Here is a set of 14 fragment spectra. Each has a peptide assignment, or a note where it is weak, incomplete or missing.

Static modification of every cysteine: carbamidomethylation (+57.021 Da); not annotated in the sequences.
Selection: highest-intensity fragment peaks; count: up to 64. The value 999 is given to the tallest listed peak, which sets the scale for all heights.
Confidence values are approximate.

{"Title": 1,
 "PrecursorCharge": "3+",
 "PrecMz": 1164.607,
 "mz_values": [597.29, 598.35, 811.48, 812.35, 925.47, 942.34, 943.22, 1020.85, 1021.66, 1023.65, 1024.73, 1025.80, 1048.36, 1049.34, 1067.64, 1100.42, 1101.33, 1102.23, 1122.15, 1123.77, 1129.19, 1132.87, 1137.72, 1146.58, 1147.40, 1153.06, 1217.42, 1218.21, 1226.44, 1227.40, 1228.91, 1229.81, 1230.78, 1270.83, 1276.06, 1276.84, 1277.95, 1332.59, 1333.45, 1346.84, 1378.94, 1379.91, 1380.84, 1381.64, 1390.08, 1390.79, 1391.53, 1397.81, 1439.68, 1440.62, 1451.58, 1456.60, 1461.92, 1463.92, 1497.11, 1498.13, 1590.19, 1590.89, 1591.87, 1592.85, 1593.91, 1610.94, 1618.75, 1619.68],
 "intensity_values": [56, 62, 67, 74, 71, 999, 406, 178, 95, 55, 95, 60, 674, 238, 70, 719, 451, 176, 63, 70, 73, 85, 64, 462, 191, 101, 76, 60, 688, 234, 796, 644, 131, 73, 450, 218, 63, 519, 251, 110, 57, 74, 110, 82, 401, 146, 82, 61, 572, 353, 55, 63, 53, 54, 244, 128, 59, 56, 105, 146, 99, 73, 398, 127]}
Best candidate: QKGWDVDIVCPVPDGSRPAAIQIAAELGLPYR 0.90
Matched intensity: 46%
Order not shown by the fragments: G3-W4, P11-V12, P13-R32
Ions assigned:
ion	m/z
b(5)-18	597.29
b(5)-17	598.35
b(7)-18	811.48
b(7)-17	812.35
y(18)(2+) or b(8)	942.34
b(9)-18	1023.65
y(20)(2+)	1048.36
y(31)(3+)	1122.15
y(22)(2+)	1146.58
y(23)(2+)	1226.44
y(24)(2+)	1276.06
y(25)(2+)	1332.59
y(26)-18(2+) or b(12)-17	1380.84
y(26)(2+)	1390.08
y(27)(2+)	1439.68
b(28)-18(2+)	1463.92
y(28)(2+)	1497.11
b(14)-18	1591.87
b(14)-17	1592.85
b(14)-17 iso1	1593.91
y(30)(2+)	1618.75

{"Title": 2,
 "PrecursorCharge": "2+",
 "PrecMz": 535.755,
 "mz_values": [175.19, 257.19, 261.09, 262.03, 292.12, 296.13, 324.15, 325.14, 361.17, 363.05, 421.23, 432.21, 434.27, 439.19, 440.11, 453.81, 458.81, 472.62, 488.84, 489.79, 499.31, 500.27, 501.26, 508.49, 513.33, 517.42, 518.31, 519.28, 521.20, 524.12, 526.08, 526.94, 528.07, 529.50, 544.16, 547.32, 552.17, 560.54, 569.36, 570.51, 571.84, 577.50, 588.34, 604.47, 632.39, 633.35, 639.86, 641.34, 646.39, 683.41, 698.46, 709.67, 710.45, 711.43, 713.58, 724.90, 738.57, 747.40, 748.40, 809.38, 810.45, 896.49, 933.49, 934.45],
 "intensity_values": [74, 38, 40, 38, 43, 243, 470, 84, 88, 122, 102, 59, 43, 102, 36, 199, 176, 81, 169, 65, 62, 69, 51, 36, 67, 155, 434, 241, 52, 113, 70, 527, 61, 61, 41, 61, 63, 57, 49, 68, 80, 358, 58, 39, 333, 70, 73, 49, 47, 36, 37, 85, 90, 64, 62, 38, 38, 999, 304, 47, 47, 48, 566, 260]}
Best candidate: HWDISAGER 0.99
Matched intensity: 55%
Order not shown by the fragments: G7-E8
Ions assigned:
ion	m/z
y(1)	175.19
a(2)	296.13
b(2)	324.15
y(3)	361.17
b(3)-18	421.23
y(4)	432.21
b(3)	439.19
b(3) iso1	440.11
y(5)	519.28
p-18(2+)	526.94
y(6)	632.39
y(6) iso1	633.35
b(6)	710.45
y(7)	747.40
y(7) iso1	748.40
b(8)	896.49
y(8)	933.49
y(8) iso1	934.45

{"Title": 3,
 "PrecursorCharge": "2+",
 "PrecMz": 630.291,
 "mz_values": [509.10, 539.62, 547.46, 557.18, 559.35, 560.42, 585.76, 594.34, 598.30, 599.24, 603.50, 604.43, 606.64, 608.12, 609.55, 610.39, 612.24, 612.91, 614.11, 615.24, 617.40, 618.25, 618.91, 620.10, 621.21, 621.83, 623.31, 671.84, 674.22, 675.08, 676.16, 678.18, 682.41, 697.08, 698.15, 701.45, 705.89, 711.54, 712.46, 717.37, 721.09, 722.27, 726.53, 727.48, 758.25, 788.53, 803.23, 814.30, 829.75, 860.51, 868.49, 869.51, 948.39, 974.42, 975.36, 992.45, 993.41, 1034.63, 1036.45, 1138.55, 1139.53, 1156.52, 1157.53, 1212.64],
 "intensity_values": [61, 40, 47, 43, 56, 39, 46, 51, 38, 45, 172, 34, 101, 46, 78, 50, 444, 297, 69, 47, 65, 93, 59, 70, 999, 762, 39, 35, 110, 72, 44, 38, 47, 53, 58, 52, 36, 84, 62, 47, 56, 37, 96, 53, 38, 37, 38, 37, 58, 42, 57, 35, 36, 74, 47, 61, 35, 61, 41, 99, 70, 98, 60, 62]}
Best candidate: M[Oxidation]IMFSSDVSAR 0.65; alternatively MIM[Oxidation]FSSDVSAR 0.15
Ions assigned, taking the likeliest candidate:
ion	m/z
p-18(2+)	621.21
y(8)	868.49
y(8) iso1	869.51

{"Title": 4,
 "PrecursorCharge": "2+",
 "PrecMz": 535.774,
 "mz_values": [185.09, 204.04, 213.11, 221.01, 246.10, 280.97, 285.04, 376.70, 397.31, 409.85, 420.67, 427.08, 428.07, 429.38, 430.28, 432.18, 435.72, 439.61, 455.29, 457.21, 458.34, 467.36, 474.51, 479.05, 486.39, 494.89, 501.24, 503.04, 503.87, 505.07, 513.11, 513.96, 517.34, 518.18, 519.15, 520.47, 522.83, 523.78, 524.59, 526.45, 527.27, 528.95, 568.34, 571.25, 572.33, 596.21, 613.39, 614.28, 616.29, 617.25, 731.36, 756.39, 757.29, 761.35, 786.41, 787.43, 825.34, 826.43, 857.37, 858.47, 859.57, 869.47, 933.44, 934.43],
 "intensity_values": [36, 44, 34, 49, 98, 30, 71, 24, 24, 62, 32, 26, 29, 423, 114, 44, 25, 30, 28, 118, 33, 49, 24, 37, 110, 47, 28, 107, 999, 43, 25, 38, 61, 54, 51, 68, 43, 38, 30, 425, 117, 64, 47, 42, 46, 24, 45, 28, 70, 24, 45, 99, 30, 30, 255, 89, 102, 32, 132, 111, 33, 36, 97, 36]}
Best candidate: HM[Oxidation]GLIAGEAR 0.99
Matched intensity: 29%
Order not shown by the fragments: G3-L4, G7-E8, A9-R10
Ions assigned:
ion	m/z
y(2)	246.10
b(2)	285.04
a(4)	427.08
y(4)	432.18
b(4)	455.29
y(5)	503.04
p-18(2+)	526.45
b(5)	568.34
y(6)	616.29
y(6) iso1	617.25
y(8)	786.41
y(8) iso1	787.43
b(8)	825.34
b(8) iso1	826.43
y(9)	933.44
y(9) iso1	934.43

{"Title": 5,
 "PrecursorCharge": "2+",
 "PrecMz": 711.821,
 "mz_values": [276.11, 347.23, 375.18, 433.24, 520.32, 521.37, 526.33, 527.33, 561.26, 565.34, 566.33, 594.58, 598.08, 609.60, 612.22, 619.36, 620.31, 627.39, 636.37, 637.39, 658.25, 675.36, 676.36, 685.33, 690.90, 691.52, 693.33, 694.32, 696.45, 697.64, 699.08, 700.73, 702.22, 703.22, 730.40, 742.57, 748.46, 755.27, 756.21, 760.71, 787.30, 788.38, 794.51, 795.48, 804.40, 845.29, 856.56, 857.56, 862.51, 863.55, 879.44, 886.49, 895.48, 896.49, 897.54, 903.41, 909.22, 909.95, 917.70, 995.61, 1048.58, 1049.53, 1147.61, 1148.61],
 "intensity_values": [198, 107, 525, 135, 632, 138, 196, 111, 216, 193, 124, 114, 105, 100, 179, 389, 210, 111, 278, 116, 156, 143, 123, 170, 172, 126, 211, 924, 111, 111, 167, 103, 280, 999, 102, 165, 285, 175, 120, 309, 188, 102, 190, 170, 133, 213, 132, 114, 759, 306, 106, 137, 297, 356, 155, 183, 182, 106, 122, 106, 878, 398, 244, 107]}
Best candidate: CDVWNEVSNATK 0.99
Matched intensity: 51%
Order not shown by the fragments: C1-D2, N9-K12
Ions assigned:
ion	m/z
b(2)	276.11
a(3)	347.23
b(3)	375.18
y(4)	433.24
y(5)	520.32
y(5) iso1	521.37
b(4)	561.26
y(6)	619.36
y(6) iso1	620.31
b(5)-17	658.25
b(5)	675.36
p-18(2+)	703.22
y(7)-18	730.40
y(7)	748.46
b(6)-17	787.30
b(6)-17 iso1	788.38
b(6)	804.40
y(8)	862.51
y(8) iso1	863.55
b(7)	903.41
y(9)	1048.58
y(9) iso1	1049.53
y(10)	1147.61
y(10) iso1	1148.61

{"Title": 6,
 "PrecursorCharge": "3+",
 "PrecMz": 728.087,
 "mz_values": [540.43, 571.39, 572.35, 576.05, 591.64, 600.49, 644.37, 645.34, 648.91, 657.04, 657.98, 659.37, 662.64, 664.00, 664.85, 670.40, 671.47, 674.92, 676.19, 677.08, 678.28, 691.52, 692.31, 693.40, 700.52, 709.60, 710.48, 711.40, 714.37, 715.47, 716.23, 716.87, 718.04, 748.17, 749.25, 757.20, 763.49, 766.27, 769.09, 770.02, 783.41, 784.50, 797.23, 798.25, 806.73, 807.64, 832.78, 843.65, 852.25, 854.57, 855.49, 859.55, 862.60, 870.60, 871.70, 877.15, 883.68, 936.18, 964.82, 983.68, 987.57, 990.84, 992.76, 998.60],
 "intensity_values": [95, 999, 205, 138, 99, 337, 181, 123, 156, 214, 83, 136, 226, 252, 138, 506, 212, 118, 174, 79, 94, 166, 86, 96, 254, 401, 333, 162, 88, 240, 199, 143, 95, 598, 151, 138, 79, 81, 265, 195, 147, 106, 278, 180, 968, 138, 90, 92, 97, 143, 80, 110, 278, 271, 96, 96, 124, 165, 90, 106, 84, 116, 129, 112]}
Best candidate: QALLATISSSNLLSLVPAEVR 0.90
Matched intensity: 41%
Order not shown by the fragments: Q1-A5, T6-L12, P17-R21
Ions assigned:
ion	m/z
y(5)	571.39
y(5) iso1	572.35
b(12)(2+)	600.49
b(13)(2+)	657.04
y(6)	670.40
y(6) iso1	671.47
b(14)(2+)	700.52
b(15)-18(2+)	748.17
b(15)(2+)	757.20
y(7)	783.41
b(16)(2+)	806.73
y(16)(2+)	843.65
y(8)	870.60
y(8) iso1	871.70
y(9)	983.68

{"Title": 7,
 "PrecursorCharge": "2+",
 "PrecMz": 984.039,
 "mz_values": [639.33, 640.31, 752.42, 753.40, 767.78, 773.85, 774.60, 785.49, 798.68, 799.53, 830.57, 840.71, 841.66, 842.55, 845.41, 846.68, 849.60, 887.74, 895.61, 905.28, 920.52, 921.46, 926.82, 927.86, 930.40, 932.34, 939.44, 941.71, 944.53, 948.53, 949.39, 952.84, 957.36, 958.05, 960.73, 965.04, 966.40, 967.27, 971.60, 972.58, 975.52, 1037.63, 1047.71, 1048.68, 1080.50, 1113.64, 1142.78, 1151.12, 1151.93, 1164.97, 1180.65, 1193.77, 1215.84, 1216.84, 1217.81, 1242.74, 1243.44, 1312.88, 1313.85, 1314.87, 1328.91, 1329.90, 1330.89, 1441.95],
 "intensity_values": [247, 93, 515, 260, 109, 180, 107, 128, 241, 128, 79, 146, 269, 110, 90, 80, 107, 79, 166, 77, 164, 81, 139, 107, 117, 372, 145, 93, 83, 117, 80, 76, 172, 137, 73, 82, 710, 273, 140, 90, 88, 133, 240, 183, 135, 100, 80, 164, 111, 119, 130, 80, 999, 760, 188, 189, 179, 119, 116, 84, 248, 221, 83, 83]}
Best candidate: DSEGHLLPAPPQLLNPLR 0.90
Matched intensity: 40%
Order not shown by the fragments: S2-H5, P10-Q12, L13-R18
Ions assigned:
ion	m/z
b(6)	639.33
b(6) iso1	640.31
b(7)	752.42
b(7) iso1	753.40
b(8)	849.60
b(9)	920.52
b(9) iso1	921.46
y(17)(2+)	926.82
y(9)	1047.71
y(9) iso1	1048.68
y(11)	1215.84
y(11) iso1	1216.84
b(12)	1242.74
y(12)	1328.91
y(12) iso1	1329.90
y(13)	1441.95

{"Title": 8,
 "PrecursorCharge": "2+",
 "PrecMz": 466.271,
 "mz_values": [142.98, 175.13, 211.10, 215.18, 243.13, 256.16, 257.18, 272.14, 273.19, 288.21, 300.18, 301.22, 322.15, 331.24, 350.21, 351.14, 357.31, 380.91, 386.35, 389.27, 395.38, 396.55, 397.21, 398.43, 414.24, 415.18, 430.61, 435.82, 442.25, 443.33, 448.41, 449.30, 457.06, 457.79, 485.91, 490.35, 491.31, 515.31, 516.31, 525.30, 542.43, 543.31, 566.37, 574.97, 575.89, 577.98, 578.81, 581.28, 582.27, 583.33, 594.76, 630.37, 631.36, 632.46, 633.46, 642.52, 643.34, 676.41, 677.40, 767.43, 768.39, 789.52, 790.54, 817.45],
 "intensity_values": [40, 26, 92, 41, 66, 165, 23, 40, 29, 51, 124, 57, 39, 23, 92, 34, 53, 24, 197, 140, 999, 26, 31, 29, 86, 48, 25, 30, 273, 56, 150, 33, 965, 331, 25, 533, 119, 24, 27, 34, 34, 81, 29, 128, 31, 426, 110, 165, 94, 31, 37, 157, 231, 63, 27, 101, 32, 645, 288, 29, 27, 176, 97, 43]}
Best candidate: AALWTTLR 0.99
Matched intensity: 60%
Order not shown by the fragments: none
Ions assigned:
ion	m/z
y(1)	175.13
b(3)	256.16
y(2)	288.21
y(6)-18(2+)	386.35
y(3)	389.27
y(6)(2+)	395.38
a(4)	414.24
b(4)	442.25
b(4) iso1	443.33
p-18(2+)	457.06
y(4)	490.35
y(4) iso1	491.31
a(5)	515.31
b(5)-18	525.30
b(5)	543.31
y(5)	676.41
y(5) iso1	677.40
y(6)	789.52
y(6) iso1	790.54

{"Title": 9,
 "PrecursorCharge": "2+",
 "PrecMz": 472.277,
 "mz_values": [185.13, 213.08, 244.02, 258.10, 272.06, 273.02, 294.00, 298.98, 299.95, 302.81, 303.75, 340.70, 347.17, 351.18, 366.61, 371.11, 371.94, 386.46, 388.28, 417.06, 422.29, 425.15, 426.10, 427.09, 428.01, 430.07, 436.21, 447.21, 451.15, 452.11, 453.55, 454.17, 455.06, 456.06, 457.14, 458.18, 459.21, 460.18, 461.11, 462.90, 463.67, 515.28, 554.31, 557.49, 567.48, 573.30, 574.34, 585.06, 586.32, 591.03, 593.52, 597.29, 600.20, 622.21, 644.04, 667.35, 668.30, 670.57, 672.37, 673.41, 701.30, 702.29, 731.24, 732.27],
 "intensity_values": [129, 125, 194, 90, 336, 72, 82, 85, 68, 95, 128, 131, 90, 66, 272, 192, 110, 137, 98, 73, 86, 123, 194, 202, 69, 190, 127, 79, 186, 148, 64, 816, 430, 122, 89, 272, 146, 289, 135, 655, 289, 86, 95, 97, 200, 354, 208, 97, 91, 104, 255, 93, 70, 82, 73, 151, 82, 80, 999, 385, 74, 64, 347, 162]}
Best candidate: DGVVLIAEK 0.99
Matched intensity: 32%
Order not shown by the fragments: D1-V3, A7-K9
Ions assigned:
ion	m/z
a(3)	244.02
y(2)-18	258.10
b(3)	272.06
y(3)	347.17
b(4)	371.11
y(4)	460.18
p-18(2+)	462.90
y(5)	573.30
b(6)	597.29
y(6)	672.37
y(6) iso1	673.41

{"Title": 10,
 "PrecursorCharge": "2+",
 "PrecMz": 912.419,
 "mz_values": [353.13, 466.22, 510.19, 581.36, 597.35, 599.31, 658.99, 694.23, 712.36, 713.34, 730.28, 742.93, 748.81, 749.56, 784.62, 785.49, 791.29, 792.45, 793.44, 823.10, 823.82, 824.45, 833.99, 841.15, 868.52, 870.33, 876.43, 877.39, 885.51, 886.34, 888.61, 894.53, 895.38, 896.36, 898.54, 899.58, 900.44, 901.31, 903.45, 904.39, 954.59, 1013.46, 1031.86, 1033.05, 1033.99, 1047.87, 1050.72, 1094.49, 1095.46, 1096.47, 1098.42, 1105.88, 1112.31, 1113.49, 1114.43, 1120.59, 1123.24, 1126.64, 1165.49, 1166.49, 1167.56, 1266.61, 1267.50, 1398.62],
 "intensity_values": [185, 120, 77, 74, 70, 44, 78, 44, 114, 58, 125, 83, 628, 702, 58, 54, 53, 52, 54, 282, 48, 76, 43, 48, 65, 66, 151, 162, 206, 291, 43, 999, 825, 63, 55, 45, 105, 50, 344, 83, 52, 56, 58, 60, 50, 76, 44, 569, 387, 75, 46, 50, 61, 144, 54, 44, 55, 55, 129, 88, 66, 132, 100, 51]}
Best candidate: ELLAMTAPEWM[Oxidation]GDSTR 0.90
Matched intensity: 23%
Order not shown by the fragments: E1-M5, P8-E9, W10-R16
Ions assigned:
ion	m/z
b(7)-18	712.36
b(7)-18 iso1	713.34
b(7)	730.28
y(7)	868.52
p-18(2+)	903.45
y(9)	1094.49
y(9) iso1	1095.46
y(10)	1165.49
y(10) iso1	1166.49
y(11)	1266.61
y(11) iso1	1267.50

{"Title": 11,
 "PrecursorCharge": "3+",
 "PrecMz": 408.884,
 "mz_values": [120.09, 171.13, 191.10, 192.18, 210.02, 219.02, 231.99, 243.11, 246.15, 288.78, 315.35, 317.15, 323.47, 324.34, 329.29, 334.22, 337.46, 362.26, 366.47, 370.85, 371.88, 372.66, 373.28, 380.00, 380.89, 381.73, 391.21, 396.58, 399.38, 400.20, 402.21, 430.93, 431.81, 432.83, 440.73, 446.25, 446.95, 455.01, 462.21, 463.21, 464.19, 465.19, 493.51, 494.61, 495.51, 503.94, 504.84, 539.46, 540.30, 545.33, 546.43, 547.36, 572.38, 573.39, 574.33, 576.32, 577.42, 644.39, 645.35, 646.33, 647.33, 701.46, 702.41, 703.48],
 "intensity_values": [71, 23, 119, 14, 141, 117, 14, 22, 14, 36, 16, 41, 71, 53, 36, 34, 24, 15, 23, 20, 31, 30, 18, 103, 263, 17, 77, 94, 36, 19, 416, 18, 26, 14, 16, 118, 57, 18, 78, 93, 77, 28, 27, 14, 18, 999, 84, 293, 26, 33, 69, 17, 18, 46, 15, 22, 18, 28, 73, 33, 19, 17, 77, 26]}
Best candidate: FADFKAEVAAR 0.99
Matched intensity: 40%
Order not shown by the fragments: F4-A6, E7-V8, A9-R11
Ions assigned:
ion	m/z
a(2)	191.10
b(2)	219.02
y(3)	317.15
b(3)	334.22
b(7)-18(2+) or b(7)-17(2+)	396.58
b(4)-18	463.21
y(9)(2+)	503.94
y(10)(2+)	539.46
y(5)	545.33

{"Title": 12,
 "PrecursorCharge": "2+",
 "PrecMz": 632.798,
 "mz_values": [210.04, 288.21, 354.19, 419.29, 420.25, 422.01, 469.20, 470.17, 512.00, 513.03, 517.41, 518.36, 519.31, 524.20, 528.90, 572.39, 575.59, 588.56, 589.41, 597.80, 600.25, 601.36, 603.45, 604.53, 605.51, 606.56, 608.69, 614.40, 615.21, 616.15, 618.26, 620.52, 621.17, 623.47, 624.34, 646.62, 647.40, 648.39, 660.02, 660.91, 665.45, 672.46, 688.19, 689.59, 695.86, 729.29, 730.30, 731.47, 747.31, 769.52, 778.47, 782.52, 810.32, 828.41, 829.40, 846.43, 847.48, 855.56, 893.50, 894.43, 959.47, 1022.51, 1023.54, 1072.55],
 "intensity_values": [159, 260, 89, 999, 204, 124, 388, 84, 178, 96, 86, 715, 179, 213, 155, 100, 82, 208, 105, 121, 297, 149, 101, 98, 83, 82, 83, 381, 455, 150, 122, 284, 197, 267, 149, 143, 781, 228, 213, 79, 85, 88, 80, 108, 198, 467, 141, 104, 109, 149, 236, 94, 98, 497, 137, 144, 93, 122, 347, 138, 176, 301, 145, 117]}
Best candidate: ELEDMEVMLR 0.99
Matched intensity: 59%
Order not shown by the fragments: E1-L2, L9-R10
Ions assigned:
ion	m/z
y(2)	288.21
b(3)-18	354.19
y(3)	419.29
y(3) iso1	420.25
b(4)-18	469.20
b(4)-18 iso1	470.17
y(8)(2+)	512.00
y(4)	518.36
y(4) iso1	519.31
b(5)-18	600.25
b(5)-18 iso1	601.36
b(5)	618.26
y(5)	647.40
y(5) iso1	648.39
b(6)-18	729.29
b(6)-18 iso1	730.30
b(6)	747.31
y(6)	778.47
b(7)-18	828.41
b(7)-18 iso1	829.40
b(7)	846.43
b(7) iso1	847.48
y(7)	893.50
y(7) iso1	894.43
b(8)-18	959.47
y(8)	1022.51
y(8) iso1	1023.54
b(9)-18	1072.55

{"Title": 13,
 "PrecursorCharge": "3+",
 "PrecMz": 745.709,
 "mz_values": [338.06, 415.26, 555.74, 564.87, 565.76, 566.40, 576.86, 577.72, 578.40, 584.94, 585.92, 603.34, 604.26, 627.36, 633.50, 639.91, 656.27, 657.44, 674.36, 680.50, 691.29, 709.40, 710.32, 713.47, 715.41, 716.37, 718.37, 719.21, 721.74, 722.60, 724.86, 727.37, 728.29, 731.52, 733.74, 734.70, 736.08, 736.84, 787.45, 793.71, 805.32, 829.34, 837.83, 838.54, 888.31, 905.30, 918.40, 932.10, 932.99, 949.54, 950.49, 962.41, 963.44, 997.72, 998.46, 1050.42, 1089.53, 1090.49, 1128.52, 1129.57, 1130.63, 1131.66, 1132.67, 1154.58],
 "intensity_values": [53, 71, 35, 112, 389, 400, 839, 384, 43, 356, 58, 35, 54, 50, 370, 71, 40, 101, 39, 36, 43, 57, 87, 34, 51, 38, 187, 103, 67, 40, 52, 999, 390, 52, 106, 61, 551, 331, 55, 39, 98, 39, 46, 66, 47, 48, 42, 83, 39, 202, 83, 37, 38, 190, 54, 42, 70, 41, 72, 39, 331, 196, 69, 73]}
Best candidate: QLMSTTMEGKPLLSNSDNLR 0.90
Matched intensity: 14%
Order not shown by the fragments: Q1-L2, S4-T5, T6-E8, G9-K10, P11-L12, S16-R20
Ions assigned:
ion	m/z
y(10)(2+)	564.87
y(5)	604.26
y(12)(2+)	657.44
y(6)	718.37
y(6) iso1	719.21
y(7)	805.32
y(15)(2+)	837.83
b(8)-17	905.30
y(8)	918.40
y(17)(2+)	932.10
b(9)-17	962.41
y(18)(2+)	997.72
y(10)	1128.52
y(10) iso1	1129.57

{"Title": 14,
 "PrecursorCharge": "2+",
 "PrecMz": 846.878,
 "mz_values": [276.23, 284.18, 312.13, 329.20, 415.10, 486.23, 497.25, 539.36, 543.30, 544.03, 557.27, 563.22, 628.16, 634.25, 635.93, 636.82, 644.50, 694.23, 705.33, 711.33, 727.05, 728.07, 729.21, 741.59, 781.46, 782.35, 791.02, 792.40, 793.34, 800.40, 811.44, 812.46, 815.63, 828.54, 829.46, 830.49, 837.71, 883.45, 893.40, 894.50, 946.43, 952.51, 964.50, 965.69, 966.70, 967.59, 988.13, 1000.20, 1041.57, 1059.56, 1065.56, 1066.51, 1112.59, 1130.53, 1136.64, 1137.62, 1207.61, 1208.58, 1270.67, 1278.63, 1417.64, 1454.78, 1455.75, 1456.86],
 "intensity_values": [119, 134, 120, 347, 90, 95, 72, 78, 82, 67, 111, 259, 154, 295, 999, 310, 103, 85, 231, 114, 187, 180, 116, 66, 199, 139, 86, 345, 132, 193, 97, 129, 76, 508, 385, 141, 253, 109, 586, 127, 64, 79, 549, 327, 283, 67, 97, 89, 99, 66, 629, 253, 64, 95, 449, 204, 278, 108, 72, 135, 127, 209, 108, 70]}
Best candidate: MPADAAATATSAAGDDTR 0.99
Matched intensity: 52%
Order not shown by the fragments: P2-D4, G14-D16, T17-R18
Ions assigned:
ion	m/z
y(2)	276.23
b(4)	415.10
b(5)	486.23
b(6)-18	539.36
b(6)	557.27
y(5)	563.22
y(6)	634.25
y(7)	705.33
b(8)-18	711.33
y(17)(2+)	781.46
y(8)	792.40
y(8) iso1	793.34
b(9)	800.40
b(10)-18	883.45
y(9)	893.40
y(9) iso1	894.50
y(10)-18	946.43
y(10)	964.50
y(10) iso1	965.69
b(12)-18	1041.57
b(12)	1059.56
y(11)	1065.56
y(11) iso1	1066.51
b(13)-18	1112.59
b(13)	1130.53
y(12)	1136.64
y(12) iso1	1137.62
y(13)	1207.61
y(13) iso1	1208.58
y(14)	1278.63
b(16)	1417.64

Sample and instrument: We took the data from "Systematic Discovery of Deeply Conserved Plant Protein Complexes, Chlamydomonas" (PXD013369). The sample derives from Chlamydomonas reinhardtii. Co-fractionation mass spectrometry (CF-MS) of Chlamydomonas reinhardtii native protein extracts, used to find conserved plant protein complexes. Whole-organism extract of strain UTEX 90 was separated by size exclusion and by ion exchange chromatography. An attempted nuclear extract of the cell-wall-less strain UTEX 2337 was separated by size exclusion. Each fraction was analysed by LC-MS/MS. The digest was prepared with trypsin. Fragment masses are of low resolution, good to about 0.5 m/z.